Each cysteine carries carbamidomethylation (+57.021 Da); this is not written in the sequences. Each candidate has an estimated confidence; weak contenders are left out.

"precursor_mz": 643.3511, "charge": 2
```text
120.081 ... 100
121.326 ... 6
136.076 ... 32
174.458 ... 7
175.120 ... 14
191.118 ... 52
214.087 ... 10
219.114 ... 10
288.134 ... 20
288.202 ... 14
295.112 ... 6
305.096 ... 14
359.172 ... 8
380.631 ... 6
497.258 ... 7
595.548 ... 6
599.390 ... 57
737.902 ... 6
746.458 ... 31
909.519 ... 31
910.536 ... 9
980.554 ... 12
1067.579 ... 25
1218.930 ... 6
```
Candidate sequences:
#1 AFSAYFPITLR (99%)
Precursor error: +0.8 ppm
Intensity explained: 83%
Bond coverage: 7 of 10
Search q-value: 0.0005
Protein's organism: Sordaria macrospora
Neutral mass: 1284.688 Da
Residues whose order the peaks leave open: A1-F2, P7-T9
Ions assigned:
| m/z | ion |
|---|---|
| 175.120 | y1 |
| 288.202 | y2 |
| 599.390 | y5 |
| 746.458 | y6 |
| 909.519 | y7 |
| 980.554 | y8 |
| 1067.579 | y9 |
| 219.114 | b2 |
| 288.134 | b3-H2O |
| 359.172 | b4-H2O |
| 191.118 | a2 |
| 120.081 | imm(F) |
| 136.076 | imm(Y) |

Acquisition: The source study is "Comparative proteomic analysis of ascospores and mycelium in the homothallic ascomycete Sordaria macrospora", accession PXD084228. The sample was obtained from Sordaria macrospora. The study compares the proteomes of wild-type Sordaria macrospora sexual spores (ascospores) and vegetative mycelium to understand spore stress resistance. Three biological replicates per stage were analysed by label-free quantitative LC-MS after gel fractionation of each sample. Sample details: genotype: wild type; medium: SWG medium. Protease: trypsin. Fragmentation was carried out by HCD, with Q Exactive HF as the instrument.